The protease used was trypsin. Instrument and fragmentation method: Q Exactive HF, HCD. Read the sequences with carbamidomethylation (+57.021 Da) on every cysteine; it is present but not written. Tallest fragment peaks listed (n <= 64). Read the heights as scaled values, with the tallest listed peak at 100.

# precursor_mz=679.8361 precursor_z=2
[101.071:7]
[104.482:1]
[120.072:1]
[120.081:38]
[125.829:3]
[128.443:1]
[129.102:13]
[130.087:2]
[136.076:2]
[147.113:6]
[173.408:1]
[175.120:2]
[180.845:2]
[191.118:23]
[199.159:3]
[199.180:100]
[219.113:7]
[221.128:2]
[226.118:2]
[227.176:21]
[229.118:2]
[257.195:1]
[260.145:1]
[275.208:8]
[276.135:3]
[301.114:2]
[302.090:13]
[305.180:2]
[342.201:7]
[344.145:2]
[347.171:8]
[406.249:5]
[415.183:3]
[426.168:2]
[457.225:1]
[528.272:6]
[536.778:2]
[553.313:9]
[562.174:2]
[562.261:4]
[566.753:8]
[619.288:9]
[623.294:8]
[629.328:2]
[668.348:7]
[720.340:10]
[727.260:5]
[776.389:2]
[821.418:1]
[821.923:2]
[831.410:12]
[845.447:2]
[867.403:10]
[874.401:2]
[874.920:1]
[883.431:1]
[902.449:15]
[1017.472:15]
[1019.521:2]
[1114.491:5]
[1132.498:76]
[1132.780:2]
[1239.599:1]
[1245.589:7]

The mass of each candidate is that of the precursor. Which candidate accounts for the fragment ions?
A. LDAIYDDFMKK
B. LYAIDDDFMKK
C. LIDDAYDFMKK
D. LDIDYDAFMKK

Candidate C.

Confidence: 99%
Fragment matches:
120.08  Imm-F
129.10  y1-H2O
130.09  y1-NH3
136.08  Imm-Y
147.11  y1
199.18  a2
227.18  b2
229.12  internal ID
257.20  y2-H2O
260.15  internal MK
275.21  y2
342.20  b3
344.15  internal IDD
406.25  y3
415.18  internal IDDA
426.17  internal YDF
457.23  b4
528.27  b5
553.31  y4
566.75  y9^2+
623.29  y10^2+
668.35  y5
831.41  y6
902.45  y7
1017.47  y8
1114.49  y9-H2O
1132.50  y9
1245.59  y10